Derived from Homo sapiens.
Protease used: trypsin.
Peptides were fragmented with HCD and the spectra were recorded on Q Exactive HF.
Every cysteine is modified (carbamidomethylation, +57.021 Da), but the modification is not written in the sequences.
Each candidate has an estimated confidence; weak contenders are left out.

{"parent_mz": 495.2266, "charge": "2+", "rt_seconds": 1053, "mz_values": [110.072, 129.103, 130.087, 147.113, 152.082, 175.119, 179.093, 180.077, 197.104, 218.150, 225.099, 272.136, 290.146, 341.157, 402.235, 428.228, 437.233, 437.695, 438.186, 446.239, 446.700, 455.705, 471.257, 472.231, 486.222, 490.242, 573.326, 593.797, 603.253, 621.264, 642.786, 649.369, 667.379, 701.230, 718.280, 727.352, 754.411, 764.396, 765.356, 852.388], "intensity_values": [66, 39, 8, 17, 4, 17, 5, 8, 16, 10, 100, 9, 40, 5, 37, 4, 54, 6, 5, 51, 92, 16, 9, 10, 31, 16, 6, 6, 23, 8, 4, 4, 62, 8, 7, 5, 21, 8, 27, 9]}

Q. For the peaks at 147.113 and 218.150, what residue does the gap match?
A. The spacing of 71.037 matches alanine (A), whose residue mass is 71.037.

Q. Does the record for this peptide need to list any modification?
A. Yes, the peptide is modified: phosphorylation on S5.

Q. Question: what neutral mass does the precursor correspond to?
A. A neutral mass of 988.439 Da follows from (m/z − 1.00728) × 2.

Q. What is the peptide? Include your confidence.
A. HSPVS(ph)PSAK
Match confidence: 0.99

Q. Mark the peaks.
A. 110.072: immonium H, 129.103: y1-18, 130.087: y1-17, 147.113: y1, 197.104: a2, 218.150: y2, 225.099: b2, 402.235: y4, 446.239: parent-98(2+), 471.257: y5-98, 486.222: parent-18(2+), 490.242: b5-98, 667.379: y7-98, 754.411: y8-98, 765.356: y7, 852.388: y8

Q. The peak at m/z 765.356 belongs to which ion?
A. m/z 765.356 represents y7, namely the last 7 residues (PVSPSAK), charge 1+.